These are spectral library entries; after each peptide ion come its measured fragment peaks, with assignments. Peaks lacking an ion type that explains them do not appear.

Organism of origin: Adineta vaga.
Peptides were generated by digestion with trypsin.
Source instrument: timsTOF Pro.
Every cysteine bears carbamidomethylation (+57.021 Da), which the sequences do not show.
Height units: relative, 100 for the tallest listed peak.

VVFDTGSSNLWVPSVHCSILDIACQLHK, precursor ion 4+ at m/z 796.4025
263.102	4	int. FD
284.170	4	y2
315.167	4	int. SNL
362.171	3	int. VFD
364.149	3	int. FDT
421.219	8	int. PSVH
461.243	5	b4
463.221	3	int. VFDT
562.289	5	b5
581.250	5	int. PSVHC
626.653	18	y16(3+)
659.675	6	y17(3+)
685.344	13	y5
688.331	4	b7-H2O
706.340	3	b7
756.382	17	y6
775.365	3	b8-H2O
793.373	3	b8
847.430	4	y14(2+)
869.465	9	y7
889.404	7	b9-H2O
890.945	7	y15(2+)
907.414	10	b9
930.462	6	y16-H2O(2+)
930.965	9	y16-NH3(2+)
939.471	100	y16(2+)
984.492	13	y8
989.007	26	y17(2+)
995.489	3	y26(3+)
995.822	7	y26(3+) 13C
1002.483	4	b10-H2O
1020.500	22	b10
1082.042	25	y18(2+)
1097.574	6	y9
1138.589	4	y19(2+)
1139.083	7	y19(2+) 13C
1195.598	3	y20(2+)
1196.109	7	y20(2+) 13C
1206.576	3	b11
1297.691	3	y11
Est. probability: 95%

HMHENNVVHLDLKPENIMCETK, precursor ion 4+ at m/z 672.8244
269.107	10	b2
366.181	19	int. HLD
382.154	28	b6(2+)
388.151	12	b3-H2O
421.122	11	int. MCE
431.685	21	b7(2+)
454.232	10	int. PENI
465.250	17	int. VHLD
472.712	13	b8-NH3(2+)
481.225	10	b8(2+)
535.214	19	b4
537.236	16	y4
549.758	16	b9(2+)
561.253	39	y9(2+)
576.623	27	y14(3+)
663.804	49	b11(2+)
668.278	100	y5
668.568	15	precursor-NH3(4+)
739.359	15	y12(2+)
763.296	22	b6
781.357	17	y6
784.387	12	b13(2+)
807.398	40	y20(3+)
862.364	40	b7
864.421	38	y14(2+)
895.408	41	y7
961.426	38	b8
1121.496	46	y9
1477.714	10	y12
Est. probability: 99%

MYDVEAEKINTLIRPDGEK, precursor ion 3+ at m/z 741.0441
267.116	26	a2
410.139	58	b3
481.213	22	a4
509.210	11	b4
514.786	7	y9(2+)
545.261	12	y5
571.815	14	y10(2+)
643.009	7	y17(3+)
692.402	7	y12(2+)
697.365	29	y18(3+)
701.358	14	y6
735.376	23	precursor-NH3(3+)
735.709	37	precursor-NH3(3+) 13C
756.923	27	y13(2+)
783.938	7	y14-NH3(2+)
792.442	16	y14(2+)
814.441	10	y7
847.957	8	y15-H2O(2+)
848.454	14	y15-NH3(2+)
856.960	19	y15(2+)
906.497	26	y16(2+)
944.987	14	b16(2+)
964.011	100	y17(2+)
1028.588	12	y9
1037.037	9	y18-NH3(2+)
1045.538	33	y18(2+)
1061.488	7	b9-H2O
Est. probability: 99%

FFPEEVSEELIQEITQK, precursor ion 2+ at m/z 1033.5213
267.148	7	a2
295.143	3	b2
356.146	14	int. PEE
376.220	16	y3
455.214	17	int. PEEV
489.303	9	y4
521.241	6	b4
542.245	3	int. PEEVS
618.346	16	y5
622.286	4	a5
632.273	3	b5-H2O
650.281	15	b5
671.292	6	int. PEEVSE
721.357	7	a6
731.337	3	b6-H2O
746.408	20	y6
749.353	25	b6
818.368	3	b7-H2O
836.384	9	b7
859.489	17	y7
877.449	6	y15-H2O(2+)
877.951	8	y15-H2O(2+) 13C
886.454	100	y15(2+)
947.416	4	b8-H2O
951.483	3	y16-NH3(2+)
959.983	7	y16(2+)
965.422	6	b8
972.575	13	y8
1024.506	8	precursor-H2O(2+)
1094.463	6	b9
1101.608	12	y9
1207.544	3	b10
1230.659	5	y10
1317.688	14	y11
1416.759	3	y12
Est. probability: 99%

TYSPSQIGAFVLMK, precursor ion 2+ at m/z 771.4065
237.124	34	a2
265.119	20	b2
278.153	5	y2
295.140	7	int. PSQ-H2O
313.151	10	int. PSQ
352.151	18	b3
375.204	3	int. GAFV
391.239	14	y3
400.183	9	int. SPSQ
426.236	10	int. PSQI
483.260	2	int. PSQIG
490.308	6	y4
503.794	4	y9(2+)
536.241	4	b5
538.802	4	y10-NH3(2+)
547.312	3	y10(2+)
554.294	5	int. PSQIGA
586.828	4	y11-H2O(2+)
587.327	9	y11-NH3(2+)
595.835	100	y11(2+)
630.346	23	y12-H2O(2+)
637.377	16	y5
639.352	75	y12(2+)
646.283	6	b6-H2O
664.298	10	b6
708.411	10	y6
759.368	7	b7-H2O
762.398	9	precursor-H2O(2+)
762.903	15	precursor-NH3(2+)
765.434	86	y7
777.376	9	b7
878.517	40	y8
888.419	2	b9-NH3
989.555	7	y9-NH3
1006.578	16	y9
1076.581	3	y10-NH3
1093.603	22	y10
1173.648	3	y11-NH3
1190.660	34	y11
1277.693	23	y12
Est. probability: 99%